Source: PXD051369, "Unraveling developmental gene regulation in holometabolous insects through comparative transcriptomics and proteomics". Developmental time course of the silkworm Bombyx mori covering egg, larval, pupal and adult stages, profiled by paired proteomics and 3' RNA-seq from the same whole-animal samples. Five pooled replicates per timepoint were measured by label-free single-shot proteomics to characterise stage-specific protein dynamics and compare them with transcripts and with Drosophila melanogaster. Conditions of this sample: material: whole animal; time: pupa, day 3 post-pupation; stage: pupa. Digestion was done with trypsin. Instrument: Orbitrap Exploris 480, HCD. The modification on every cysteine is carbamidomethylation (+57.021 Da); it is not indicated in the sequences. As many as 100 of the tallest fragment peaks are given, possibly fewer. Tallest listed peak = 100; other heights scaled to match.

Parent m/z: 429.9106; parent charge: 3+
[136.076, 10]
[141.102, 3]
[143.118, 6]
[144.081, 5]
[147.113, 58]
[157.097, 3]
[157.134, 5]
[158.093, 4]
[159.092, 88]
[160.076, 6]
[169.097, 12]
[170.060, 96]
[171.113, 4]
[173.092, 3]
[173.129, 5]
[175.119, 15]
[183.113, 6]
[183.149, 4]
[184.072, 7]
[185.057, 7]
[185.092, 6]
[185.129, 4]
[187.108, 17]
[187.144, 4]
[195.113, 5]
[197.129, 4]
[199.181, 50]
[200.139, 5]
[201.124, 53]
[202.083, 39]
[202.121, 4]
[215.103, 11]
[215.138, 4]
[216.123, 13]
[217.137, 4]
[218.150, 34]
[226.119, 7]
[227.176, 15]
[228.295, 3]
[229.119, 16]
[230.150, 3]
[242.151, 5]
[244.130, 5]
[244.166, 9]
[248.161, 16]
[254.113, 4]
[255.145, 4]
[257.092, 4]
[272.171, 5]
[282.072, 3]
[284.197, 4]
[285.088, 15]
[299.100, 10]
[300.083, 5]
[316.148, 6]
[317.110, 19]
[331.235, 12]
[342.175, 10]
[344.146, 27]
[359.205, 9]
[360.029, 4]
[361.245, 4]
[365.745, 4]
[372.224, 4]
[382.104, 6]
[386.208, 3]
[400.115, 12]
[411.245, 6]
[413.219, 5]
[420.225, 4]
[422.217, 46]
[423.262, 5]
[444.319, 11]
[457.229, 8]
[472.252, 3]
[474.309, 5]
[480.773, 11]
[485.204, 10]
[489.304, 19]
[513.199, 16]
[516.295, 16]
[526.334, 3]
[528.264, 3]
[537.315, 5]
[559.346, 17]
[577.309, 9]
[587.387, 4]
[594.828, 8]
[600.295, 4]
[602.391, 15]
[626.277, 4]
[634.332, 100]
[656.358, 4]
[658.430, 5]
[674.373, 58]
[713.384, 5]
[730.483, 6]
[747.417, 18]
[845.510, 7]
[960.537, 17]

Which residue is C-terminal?
Lysine (K).

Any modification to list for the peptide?
No.

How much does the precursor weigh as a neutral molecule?
M = (m/z − 1.00728) × 3 = 1286.710 Da.

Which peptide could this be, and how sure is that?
{"VDIDDKLGALTK": "99%"}

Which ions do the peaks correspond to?
* 147.113 = y1
* 489.304 = y5
* 960.537 = y9
* 187.108 = a2
* 248.161 = y2
* 602.391 = y6
* 480.773 = y9(2+)
* 215.103 = b2
* 594.828 = y11(2+)
* 845.510 = y8
* 730.483 = y7
* 537.315 = y10(2+)
* 423.262 = y8(2+)
* 365.745 = y7(2+)
* 361.245 = y3
* 230.150 = y2-H2O
Probable co-eluting peptide: WDDLLAK (2+), giving y2 218.150, y3 331.235, y4 444.319, y5 559.346, y6 674.373